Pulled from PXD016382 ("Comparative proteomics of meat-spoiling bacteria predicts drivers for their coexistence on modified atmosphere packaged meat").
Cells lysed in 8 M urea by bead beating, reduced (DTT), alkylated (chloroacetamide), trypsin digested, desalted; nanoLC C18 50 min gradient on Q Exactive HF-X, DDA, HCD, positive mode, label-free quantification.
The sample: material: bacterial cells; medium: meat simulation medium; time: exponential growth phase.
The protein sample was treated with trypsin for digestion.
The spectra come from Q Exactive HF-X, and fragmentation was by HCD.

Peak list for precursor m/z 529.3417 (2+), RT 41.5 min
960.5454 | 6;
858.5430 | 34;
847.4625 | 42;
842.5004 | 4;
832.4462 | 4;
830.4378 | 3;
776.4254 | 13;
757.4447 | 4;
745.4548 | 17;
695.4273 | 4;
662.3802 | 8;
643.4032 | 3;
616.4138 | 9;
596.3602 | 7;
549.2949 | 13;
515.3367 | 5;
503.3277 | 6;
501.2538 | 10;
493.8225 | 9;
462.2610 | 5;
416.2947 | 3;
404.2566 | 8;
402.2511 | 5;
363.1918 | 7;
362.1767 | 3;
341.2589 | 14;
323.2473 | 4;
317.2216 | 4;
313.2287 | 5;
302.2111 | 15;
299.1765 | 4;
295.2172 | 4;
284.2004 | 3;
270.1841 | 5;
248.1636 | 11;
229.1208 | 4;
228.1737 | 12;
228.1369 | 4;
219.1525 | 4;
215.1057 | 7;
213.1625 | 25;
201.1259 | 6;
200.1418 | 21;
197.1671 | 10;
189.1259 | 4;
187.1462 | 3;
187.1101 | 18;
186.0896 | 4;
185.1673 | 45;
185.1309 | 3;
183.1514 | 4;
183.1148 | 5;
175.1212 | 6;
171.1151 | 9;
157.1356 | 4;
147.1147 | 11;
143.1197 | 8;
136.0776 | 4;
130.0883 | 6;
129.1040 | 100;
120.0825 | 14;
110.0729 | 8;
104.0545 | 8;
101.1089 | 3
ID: AKLEIVSGLK (99%)
Mods: none | Calculated monoisotopic mass: 1056.6543 Da | Mass error: +13.7 ppm | Share of listed intensity explained: 37% | Bond coverage: 8 of 9 | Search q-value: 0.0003 | Measured neutral mass: 1056.669 Da | Order not fixed by the main ion series: G8-L9
Annotated peaks: [(147.1147, "y1"), (317.2216, "y3"), (404.2566, "y4"), (503.3277, "y5"), (616.4138, "y6"), (745.4548, "y7"), (858.5430, "y8"), (493.8225, "y9++"), (200.1418, "b2"), (313.2287, "b3"), (129.1040, "y1-H2O"), (130.0883, "y1-NH3"), (183.1148, "b2-NH3"), (295.2172, "b3-H2O"), (101.1089, "imm(K)")]
Probable second peptide in the scan: VLANLSVDTK [z=2] - b2 213.1625, y2 248.1636, b3 284.2004, y3 363.1918, y4 462.2610, y5 549.2949, y6 662.3802, y7 776.4254, y8 847.4625, y9 960.5454